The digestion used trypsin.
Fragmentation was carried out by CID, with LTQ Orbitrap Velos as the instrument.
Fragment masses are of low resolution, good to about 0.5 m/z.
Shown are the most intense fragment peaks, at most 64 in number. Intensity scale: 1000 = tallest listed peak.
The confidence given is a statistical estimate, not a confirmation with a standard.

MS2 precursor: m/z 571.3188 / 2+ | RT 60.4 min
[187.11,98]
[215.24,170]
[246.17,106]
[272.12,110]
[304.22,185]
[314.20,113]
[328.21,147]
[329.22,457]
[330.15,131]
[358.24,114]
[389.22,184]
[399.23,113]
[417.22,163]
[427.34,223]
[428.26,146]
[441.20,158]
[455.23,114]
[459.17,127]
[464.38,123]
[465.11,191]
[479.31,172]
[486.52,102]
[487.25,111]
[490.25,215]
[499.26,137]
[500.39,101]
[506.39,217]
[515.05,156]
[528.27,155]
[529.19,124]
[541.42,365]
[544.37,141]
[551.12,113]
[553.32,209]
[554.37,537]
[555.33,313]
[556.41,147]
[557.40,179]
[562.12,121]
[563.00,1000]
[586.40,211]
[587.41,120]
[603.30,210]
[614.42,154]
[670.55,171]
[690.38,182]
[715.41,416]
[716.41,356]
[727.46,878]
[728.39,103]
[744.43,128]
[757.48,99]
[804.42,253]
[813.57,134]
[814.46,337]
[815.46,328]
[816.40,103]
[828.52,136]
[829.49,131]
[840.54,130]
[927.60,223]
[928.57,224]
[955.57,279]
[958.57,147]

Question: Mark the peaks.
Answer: y2 272.12; b3 314.20; y3 329.22; y7 2+ 358.24; a4 399.23; b4 427.34; y9 2+ 479.31; y5 499.26; y10 2+ 515.05; b5 528.27; y6 614.42; y7 715.41; b8 813.57; y8 828.52

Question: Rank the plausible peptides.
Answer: LAELTDGIGPR
Assignment confidence: high, 90%

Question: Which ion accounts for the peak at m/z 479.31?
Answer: The identity of the m/z 479.31 peak is y9 2+: the last 9 residues (ELTDGIGPR), charge 2+.

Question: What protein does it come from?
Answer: Carboxypeptidase Q (MXAN_0100, Q1DG40), residues 68 to 78.

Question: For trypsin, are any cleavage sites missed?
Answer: No, none.

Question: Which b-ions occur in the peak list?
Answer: b3, b4, b5 and b8.